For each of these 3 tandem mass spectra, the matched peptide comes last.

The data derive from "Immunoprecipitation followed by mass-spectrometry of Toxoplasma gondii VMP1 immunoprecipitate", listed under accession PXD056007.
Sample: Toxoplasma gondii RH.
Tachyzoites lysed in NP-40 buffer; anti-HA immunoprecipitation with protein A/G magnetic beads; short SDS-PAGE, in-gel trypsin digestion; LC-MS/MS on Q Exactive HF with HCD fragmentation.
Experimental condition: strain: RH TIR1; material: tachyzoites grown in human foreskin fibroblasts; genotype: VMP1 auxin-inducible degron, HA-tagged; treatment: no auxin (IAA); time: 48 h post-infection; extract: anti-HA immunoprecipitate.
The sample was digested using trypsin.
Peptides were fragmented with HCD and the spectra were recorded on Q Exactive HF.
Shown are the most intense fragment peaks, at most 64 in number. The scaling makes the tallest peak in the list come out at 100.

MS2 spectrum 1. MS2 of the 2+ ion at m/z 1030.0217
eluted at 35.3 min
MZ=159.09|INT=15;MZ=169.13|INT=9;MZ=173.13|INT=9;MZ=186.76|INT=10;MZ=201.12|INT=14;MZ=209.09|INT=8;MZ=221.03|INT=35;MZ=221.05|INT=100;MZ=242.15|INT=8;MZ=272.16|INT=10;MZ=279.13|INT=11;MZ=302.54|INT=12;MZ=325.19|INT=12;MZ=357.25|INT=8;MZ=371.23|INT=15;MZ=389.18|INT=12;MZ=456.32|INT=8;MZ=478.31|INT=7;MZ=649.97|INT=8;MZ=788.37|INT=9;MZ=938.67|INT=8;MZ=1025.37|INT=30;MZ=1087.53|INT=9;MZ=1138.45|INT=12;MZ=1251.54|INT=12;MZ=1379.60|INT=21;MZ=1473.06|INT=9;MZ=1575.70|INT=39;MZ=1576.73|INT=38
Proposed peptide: VTLGLPVGALINC(+57.02)C(+57.02)DNSGAK
ID confidence: fairly confident
Competing matches: none
Cleavages seen: 7 of 19 | Protein: 60S ribosomal protein L23, putative (BN1205_096100, B9PK53) | Organism: Toxoplasma gondii
Peak labels: 173.13 is a2, 201.12 is b2, 242.15 is internal GAL, 272.16 is internal TLG, 325.19 is internal PVGA, 371.23 is b4, 788.37 is y15 2+, 1025.37 is y9, 1138.45 is y10, 1251.54 is y11, 1379.60 is y13, 1575.70 is y15

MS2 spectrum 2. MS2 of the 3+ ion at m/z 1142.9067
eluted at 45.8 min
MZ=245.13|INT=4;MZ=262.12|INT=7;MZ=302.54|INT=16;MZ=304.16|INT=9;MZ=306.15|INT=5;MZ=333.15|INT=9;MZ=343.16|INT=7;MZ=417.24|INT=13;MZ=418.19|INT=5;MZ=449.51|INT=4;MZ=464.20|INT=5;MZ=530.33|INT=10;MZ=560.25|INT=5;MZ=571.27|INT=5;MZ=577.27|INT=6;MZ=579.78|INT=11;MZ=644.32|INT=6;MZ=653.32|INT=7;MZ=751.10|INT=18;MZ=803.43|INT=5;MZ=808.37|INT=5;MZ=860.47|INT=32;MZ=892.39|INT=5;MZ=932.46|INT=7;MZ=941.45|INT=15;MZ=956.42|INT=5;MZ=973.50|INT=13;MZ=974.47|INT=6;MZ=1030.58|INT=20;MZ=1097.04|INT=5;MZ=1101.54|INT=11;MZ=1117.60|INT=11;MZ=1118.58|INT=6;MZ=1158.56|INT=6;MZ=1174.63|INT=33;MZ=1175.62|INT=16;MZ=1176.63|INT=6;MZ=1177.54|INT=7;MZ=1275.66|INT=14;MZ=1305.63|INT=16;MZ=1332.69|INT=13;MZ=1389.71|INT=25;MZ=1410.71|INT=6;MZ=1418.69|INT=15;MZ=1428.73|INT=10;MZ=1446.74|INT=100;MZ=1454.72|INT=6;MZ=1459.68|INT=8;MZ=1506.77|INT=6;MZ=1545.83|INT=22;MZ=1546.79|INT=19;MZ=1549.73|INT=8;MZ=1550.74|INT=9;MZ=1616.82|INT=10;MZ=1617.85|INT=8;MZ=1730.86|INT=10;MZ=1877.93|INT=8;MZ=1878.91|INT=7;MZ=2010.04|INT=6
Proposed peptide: KLADNC(+57.02)TGLQGFLMFNAVGGGTGSGLGC(+57.02)LLLER
ID confidence: confident
Competing matches: none
Cleavages seen: 19 of 32 | Protein: Tubulin alpha chain (P10873) | Organism: Toxoplasma gondii
Peak labels: 245.13 is internal LM, 262.12 is internal FN, 304.16 is y2, 333.15 is internal QGF, 417.24 is y3, 464.20 is internal MFNA, 530.33 is y4, 571.27 is b11-NH3 2+, 579.78 is b11 2+, 644.32 is b12-H2O 2+, 653.32 is b12 2+, 860.47 is y7, 932.46 is b17-H2O 2+, 941.45 is b17 2+, 1030.58 is y9, 1101.54 is b10, 1117.60 is y10, 1158.56 is b11, 1174.63 is y11, 1275.66 is y12, 1305.63 is b12, 1332.69 is y13, 1389.71 is y14, 1418.69 is b13, 1428.73 is y15-H2O, 1446.74 is y15, 1545.83 is y16, 1549.73 is b14, 1550.74 is b14 M+1, 1616.82 is y17, 1730.86 is y18, 1877.93 is y19

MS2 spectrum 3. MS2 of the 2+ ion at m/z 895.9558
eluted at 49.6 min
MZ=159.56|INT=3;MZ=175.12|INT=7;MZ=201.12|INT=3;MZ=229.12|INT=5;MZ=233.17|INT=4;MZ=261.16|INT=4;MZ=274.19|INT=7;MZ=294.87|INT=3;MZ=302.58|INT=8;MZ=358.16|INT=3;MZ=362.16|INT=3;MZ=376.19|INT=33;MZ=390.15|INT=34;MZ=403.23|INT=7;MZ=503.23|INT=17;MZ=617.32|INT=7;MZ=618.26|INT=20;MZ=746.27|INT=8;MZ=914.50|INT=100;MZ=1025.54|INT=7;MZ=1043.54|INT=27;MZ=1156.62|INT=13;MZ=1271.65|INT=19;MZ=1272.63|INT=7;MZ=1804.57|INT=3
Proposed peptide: C(+57.02)VFLDLEPTVVDEVR
ID confidence: confident
Competing matches: none
Cleavages seen: 8 of 14 | Protein: Tubulin alpha chain (P10873) | Organism: Toxoplasma gondii
Peak labels: 175.12 is y1, 201.12 is internal TV, 229.12 is internal LD, 233.17 is internal FL-CO, 261.16 is internal FL, 274.19 is y2, 358.16 is internal DLE, 376.19 is internal FLD, 403.23 is y3, 617.32 is y5, 914.50 is y8, 1025.54 is y9-H2O, 1043.54 is y9, 1156.62 is y10, 1271.65 is y11